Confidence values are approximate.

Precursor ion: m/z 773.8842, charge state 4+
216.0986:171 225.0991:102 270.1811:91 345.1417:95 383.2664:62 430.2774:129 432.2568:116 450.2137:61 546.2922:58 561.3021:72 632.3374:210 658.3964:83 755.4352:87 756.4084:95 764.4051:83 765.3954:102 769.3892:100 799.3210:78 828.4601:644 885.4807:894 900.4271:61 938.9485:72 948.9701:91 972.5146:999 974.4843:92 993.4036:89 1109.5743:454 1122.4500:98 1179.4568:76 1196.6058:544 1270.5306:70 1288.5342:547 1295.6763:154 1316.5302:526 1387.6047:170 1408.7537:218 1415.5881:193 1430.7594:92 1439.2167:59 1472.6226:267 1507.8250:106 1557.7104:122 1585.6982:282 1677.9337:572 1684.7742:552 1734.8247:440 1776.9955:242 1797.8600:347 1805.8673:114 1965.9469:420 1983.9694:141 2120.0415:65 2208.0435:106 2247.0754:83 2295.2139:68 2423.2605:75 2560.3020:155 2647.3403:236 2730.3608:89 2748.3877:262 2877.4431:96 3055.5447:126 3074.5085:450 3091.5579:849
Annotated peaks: 432.2568 is y4; 561.3021 is y5; 632.3374 is y6; 828.4601 is y8; 885.4807 is y9; 972.5146 is y10; 1109.5743 is y11; 1196.6058 is y12; 1295.6763 is y13; 1408.7537 is y14; 1507.8250 is y15; 1677.9337 is y17; 1776.9955 is y18; 2423.2605 is y24; 2560.3020 is y25; 2647.3403 is y26; 2748.3877 is y27; 2877.4431 is y28; 1439.2167 is y28(2+); 216.0986 is b3; 345.1417 is b4; 799.3210 is b8; 993.4036 is b10; 1122.4500 is b11; 1179.4568 is b12; 1316.5302 is b13; 1415.5881 is b14; 1472.6226 is b15; 1585.6982 is b16; 1684.7742 is b17; 1797.8600 is b18; 948.9701 is b19(2+); 1983.9694 is b20; 2208.0435 is b22; 546.2922 is y11-H2O(2+); 2730.3608 is y27-H2O; 1965.9469 is b20-H2O; 2247.0754 is b23-H2O; 1288.5342 is a13; 1387.6047 is a14; 1557.7104 is a16; 769.3892 is precursor-H2O(4+); 225.0991 is internal SH; 270.1811 is internal VGI; 383.2664 is internal GIVL
Peptide call: SGAETSHEGHEGHVGIVLVSHSGPVAESVAR (confidence 99%)
PTMs: none
Chemical formula: C130H206N42O46
Theoretical neutral mass: 3091.5071 Da
Bonds covered: 23 of 30
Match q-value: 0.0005
Source protein: phosphoenolpyruvate--glycerone phosphotransferase (dhaM, A0ABY3ZC83)
Residues: 2-32
Taxon: Streptomyces rimosus
Residues whose order the peaks leave open: S1-A3, G9-H10, P24-V25, S28-R31

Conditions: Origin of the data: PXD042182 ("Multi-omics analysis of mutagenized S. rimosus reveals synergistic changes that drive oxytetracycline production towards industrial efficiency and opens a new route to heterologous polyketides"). Organism of origin: Streptomyces rimosus subsp. rimosus. The proteins had been digested by trypsin. The instrument used was Q Exactive HF. Multiply charged fragments may be listed at their singly charged m/z, since the data were charge-deconvoluted.